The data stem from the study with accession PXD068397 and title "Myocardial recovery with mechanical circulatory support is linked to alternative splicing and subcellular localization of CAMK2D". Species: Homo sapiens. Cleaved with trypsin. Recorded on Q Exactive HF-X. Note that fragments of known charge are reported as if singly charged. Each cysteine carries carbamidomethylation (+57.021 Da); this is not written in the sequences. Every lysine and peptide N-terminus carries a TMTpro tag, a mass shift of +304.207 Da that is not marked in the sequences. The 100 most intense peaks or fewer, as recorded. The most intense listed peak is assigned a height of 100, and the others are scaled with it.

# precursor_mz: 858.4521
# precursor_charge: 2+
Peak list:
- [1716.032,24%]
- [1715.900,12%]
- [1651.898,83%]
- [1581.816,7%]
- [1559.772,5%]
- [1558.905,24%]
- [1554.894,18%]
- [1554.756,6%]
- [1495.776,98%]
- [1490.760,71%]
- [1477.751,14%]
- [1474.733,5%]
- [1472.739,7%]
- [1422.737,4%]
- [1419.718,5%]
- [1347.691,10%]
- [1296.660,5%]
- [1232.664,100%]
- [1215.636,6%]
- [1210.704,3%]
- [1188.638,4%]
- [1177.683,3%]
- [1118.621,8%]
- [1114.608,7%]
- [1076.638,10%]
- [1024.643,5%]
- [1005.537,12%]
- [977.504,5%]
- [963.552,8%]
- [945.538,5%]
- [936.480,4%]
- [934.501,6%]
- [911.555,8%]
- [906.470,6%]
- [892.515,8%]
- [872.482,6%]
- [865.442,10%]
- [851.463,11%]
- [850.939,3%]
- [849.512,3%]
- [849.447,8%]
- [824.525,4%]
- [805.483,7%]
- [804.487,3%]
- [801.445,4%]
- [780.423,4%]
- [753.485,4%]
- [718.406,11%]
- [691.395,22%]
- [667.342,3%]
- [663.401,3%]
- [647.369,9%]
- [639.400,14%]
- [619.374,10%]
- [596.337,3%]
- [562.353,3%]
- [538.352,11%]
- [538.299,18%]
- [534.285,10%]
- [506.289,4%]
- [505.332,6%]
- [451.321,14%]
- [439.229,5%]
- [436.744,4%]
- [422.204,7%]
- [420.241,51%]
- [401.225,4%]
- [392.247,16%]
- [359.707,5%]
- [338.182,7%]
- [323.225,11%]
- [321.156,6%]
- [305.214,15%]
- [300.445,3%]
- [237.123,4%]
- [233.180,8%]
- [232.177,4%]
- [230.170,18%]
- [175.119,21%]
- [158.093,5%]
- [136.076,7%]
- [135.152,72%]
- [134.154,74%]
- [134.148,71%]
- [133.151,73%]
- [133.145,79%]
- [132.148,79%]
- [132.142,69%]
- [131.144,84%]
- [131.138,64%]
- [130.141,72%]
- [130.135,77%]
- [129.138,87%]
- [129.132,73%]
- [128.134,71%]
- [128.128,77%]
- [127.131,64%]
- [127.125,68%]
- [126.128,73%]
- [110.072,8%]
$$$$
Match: N[Deamidated]NIAM[Oxidation]ALEVTYR [near certain]
Chemical formula: C68[13C]7H123N17[15N]2O24S
Mass error: +0.7 ppm
Share of listed intensity explained: 74%
Bond coverage: 11 of 11
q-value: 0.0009
Assignments:
mz,ion
126.128,tag reporter
127.125,tag reporter
127.131,tag reporter
128.128,tag reporter
128.134,tag reporter
129.132,tag reporter
129.138,tag reporter
130.135,tag reporter
130.141,tag reporter
131.138,tag reporter
131.144,tag reporter
132.142,tag reporter
132.148,tag reporter
133.145,tag reporter
133.151,tag reporter
134.148,tag reporter
134.154,tag reporter
135.152,tag reporter
136.076,imm(Y)
158.093,y1-NH3
175.119,y1
305.214,tag ion
321.156,y2-NH3
338.182,y2
392.247,a1
420.241,b1
422.204,y3-NH3
439.229,y3
506.289,a2
534.285,b2
538.299,y4
619.374,a3
647.369,b3
667.342,y5
718.406,b4
780.423,y6
801.445,b5-CH4SO
849.447,prec-H2O 2+
851.463,y7
865.442,b5
872.482,b6-CH4SO
934.501,y8-CH4SO
936.480,b6
1005.537,y9-CH4SO
1114.608,b8-CH4SO
1118.621,y10-CH4SO
1232.664,y11-CH4SO
1296.660,y11
1715.900,prec